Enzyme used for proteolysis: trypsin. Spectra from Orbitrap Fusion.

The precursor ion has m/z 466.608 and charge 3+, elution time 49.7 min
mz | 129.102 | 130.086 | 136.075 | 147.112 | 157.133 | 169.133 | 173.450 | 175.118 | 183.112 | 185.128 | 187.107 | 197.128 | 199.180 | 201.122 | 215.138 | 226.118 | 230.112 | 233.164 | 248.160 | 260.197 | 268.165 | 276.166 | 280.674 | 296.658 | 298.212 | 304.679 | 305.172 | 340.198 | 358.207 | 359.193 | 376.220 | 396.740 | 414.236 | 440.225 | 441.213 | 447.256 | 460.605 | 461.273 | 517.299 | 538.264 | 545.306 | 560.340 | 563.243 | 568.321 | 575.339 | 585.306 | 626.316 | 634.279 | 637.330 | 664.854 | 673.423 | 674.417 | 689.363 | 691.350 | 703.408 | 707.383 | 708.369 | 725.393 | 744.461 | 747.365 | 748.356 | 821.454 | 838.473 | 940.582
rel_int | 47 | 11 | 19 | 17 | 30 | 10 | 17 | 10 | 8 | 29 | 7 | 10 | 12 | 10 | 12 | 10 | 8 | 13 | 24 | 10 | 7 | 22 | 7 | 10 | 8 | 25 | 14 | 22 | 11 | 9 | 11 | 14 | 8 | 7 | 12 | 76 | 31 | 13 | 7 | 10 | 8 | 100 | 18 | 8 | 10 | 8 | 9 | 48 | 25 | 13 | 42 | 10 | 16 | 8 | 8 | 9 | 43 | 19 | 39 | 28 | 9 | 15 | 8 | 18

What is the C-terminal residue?
Lysine [K].

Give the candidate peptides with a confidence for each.
QSNKPVAIIAQTK
Confidence: secure, 99%
Not ruled out: none close

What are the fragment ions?
y1-H2O (129.102), y1-NH3 (130.086), y1 (147.112), internal AI-CO (157.133), internal PV-CO (169.133), internal AI (185.128), internal PV (197.128), internal QT (230.112), y2 (248.160), internal PVA (268.165), y5++ (280.674), internal AII (298.212), internal NKP (340.198), y3-H2O (358.207), y3-NH3 (359.193), y3 (376.220), internal IAQT (414.236), b4-H2O (440.225), b4-NH3 (441.213), y4 (447.256), precursor-H2O+++ (460.605), b5-NH3 (538.264), y5 (560.340), b6-NH3 (637.330), y6 (673.423), b7-H2O (707.383), b7-NH3 (708.369), b7 (725.393), y7 (744.461), b8-NH3 (821.454), b8 (838.473), y9 (940.582)

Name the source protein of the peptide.
Transketolase, thiamine diphosphate binding domain protein (CLOSTASPAR_01050, C0CVP7, [Clostridium] asparagiforme), residues 213 to 225.

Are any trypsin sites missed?
None present.

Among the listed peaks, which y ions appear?
y1, y2, y3, y4, y5, y6, y7 and y9.